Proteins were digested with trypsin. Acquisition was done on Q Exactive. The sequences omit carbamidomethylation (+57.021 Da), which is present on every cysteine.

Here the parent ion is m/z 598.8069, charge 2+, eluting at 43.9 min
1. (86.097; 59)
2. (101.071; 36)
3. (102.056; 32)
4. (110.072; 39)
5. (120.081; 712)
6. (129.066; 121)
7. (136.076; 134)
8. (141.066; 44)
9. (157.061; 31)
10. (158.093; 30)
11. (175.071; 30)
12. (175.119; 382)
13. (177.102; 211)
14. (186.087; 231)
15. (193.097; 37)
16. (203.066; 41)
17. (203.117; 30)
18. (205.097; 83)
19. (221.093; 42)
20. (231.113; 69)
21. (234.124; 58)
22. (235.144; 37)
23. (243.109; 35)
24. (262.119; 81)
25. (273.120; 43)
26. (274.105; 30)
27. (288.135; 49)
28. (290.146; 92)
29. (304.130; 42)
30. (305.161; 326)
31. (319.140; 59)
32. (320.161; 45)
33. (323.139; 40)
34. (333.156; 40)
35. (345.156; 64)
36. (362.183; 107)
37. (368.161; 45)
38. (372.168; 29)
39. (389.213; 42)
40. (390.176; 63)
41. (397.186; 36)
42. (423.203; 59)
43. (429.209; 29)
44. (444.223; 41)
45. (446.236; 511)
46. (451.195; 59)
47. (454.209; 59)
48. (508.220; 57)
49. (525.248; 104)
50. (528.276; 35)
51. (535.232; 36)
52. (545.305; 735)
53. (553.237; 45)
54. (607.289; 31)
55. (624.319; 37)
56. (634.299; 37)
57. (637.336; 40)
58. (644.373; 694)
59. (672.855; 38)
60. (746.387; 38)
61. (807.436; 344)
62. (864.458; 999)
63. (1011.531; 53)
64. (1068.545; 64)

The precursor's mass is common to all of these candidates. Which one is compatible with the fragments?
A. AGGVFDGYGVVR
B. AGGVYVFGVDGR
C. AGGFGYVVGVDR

Best fit: C
Ion matches (b and y): 5 for A, 6 for B and 15 for C.

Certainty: very strong, 99%
Peak labels: y1 = 175.119, y2 = 290.146, y3 = 389.213, y4 = 446.236, y5 = 545.305, y6 = 644.373, y7 = 807.436, y8 = 864.458, y9 = 1011.531, y10 = 1068.545, b2 = 129.066, b3 = 186.087, b4 = 333.156, b5 = 390.176, b6 = 553.237, y2-NH3 = 273.120, y4-NH3 = 429.209, y5-NH3 = 528.276, b5-H2O = 372.168, b6-H2O = 535.232, b7-H2O = 634.299, a2 = 101.071, a3 = 158.093, a4 = 305.161, a5 = 362.183, a6 = 525.248, int GF-CO = 177.102, int GY-CO = 193.097, int GF = 205.097, int GY = 221.093, int GGF = 262.119, int GGFG = 319.140, int GYV = 320.161, int FGY = 368.161, immonium F = 120.081, immonium Y = 136.076